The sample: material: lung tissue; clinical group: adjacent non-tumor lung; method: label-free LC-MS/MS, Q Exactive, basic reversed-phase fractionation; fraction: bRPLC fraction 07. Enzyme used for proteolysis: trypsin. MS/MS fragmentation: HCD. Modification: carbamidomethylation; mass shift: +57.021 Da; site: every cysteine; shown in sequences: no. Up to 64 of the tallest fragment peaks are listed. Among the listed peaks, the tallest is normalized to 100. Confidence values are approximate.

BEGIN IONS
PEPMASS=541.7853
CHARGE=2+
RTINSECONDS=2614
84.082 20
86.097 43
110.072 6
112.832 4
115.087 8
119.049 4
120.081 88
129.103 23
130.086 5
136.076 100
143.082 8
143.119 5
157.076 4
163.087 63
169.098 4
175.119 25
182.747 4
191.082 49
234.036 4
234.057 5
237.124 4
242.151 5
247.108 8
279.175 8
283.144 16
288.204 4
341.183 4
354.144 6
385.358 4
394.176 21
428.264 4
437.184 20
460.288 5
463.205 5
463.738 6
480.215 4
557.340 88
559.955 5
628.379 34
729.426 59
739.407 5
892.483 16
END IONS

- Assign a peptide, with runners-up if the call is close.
  (carb)-FYTAPTAIR
Posterior probability: 0.99
Next best: none close

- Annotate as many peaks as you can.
  86.097 L/I immonium, 120.081 F immonium, 136.076 Y immonium, 163.087 a1, 169.098 internal-AP, 175.119 y1, 191.082 b1, 279.175 y5 2+, 288.204 y2, 341.183 internal-APTA, 354.144 b2, 437.184 b3-H2O, 460.288 y4, 557.340 y5, 628.379 y6, 729.426 y7, 892.483 y8